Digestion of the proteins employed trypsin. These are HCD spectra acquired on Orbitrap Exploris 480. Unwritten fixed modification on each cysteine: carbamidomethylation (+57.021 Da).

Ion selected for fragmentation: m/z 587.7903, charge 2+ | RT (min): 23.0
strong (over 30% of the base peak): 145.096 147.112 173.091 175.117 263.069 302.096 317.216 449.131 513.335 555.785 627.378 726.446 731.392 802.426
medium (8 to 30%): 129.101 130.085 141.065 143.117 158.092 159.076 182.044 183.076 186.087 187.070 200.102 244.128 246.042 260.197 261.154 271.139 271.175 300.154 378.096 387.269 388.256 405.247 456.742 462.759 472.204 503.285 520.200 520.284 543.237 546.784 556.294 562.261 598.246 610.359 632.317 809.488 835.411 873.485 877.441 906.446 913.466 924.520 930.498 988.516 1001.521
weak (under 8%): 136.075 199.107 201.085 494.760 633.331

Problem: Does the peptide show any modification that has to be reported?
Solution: The answer is yes: oxidation on M4.

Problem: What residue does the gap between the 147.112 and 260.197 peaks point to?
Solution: Measured gap 113.085 versus residue mass 113.084: a match to leucine or isoleucine (L/I).

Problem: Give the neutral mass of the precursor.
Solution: 1173.566 Da. Working: subtract the proton mass 1.00728 from the m/z, then multiply by 2.

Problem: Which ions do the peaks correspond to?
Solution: 147.112 y1 +K | 260.197 y2 +L | 317.216 y3 +G | 513.335 y5 +PV | 627.378 y6 +N | 726.446 y7 +V | 873.485 y8 +M(+15.99) | 988.516 y9 +D | 494.760 y9^2 | 187.070 b2 +AD | 302.096 b3 +D | 449.131 b4 +M(+15.99) | 129.101 y1-18 | 130.085 y1-17 | 610.359 y6-17 | 809.488 y8-64 | 462.759 y9-64^2 | 598.246 b6-64 | 159.076 a2 | 378.096 int(DDM(+15.99))

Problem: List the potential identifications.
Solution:
  ADDM(+15.99)VNPVGLK, very strong

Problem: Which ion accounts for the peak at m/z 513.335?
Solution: Assignment for m/z 513.335: y5, i.e. the last 5 residues (PVGLK), charge 1+.

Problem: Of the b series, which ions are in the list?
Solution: b2, b3 and b4.